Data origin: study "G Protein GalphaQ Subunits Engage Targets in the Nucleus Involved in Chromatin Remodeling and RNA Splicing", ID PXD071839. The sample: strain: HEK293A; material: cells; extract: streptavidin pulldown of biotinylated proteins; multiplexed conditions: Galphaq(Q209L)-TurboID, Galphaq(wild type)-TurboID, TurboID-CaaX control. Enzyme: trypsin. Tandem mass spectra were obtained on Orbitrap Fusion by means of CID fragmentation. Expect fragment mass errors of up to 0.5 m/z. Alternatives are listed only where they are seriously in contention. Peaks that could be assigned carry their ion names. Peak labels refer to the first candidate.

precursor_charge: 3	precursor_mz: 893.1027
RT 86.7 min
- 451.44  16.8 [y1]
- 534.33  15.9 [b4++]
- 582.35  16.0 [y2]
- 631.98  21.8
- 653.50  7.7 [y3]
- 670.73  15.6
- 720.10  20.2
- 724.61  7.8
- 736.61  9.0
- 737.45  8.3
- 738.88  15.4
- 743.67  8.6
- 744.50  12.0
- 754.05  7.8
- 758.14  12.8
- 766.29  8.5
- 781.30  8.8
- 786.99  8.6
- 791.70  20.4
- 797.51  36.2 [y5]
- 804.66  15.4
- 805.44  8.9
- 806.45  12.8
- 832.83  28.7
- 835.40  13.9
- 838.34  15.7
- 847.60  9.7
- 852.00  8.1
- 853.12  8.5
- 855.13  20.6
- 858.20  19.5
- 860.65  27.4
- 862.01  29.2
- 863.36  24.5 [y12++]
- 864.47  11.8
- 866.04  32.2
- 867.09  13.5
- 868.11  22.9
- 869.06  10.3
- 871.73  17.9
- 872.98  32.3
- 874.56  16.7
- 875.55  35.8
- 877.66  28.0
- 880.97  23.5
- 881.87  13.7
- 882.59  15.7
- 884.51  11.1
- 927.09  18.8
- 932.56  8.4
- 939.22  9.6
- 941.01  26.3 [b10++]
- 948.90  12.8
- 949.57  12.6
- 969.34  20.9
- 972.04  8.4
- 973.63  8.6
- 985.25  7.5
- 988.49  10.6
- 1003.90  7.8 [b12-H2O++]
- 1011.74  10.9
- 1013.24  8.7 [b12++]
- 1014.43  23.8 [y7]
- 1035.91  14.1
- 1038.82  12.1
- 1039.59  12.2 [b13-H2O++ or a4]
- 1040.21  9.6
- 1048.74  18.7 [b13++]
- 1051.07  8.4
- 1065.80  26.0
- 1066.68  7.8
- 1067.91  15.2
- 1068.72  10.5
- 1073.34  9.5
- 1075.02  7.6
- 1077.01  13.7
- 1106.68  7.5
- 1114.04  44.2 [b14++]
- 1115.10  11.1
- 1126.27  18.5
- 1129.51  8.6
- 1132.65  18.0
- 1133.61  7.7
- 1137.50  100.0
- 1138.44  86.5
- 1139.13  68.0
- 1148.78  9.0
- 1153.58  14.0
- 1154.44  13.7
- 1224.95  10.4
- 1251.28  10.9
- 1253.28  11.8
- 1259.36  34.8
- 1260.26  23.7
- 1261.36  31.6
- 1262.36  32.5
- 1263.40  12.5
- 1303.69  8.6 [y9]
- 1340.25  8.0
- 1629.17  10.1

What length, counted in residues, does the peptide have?
Peptide length = 15 residues.

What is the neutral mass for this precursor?
Neutral mass = 3 × (m/z − 1.00728) = 2676.286 Da.

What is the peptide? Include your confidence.
[+304.2071]-K[+304.2071]SQDFC[+57.0215]C[+57.0215]EGC[+57.0215]GSAMK[+304.2071] (prob. 0.99)

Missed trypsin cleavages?
1: after K1.

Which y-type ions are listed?
y1, y2, y3, y5, y7, y9 and y12.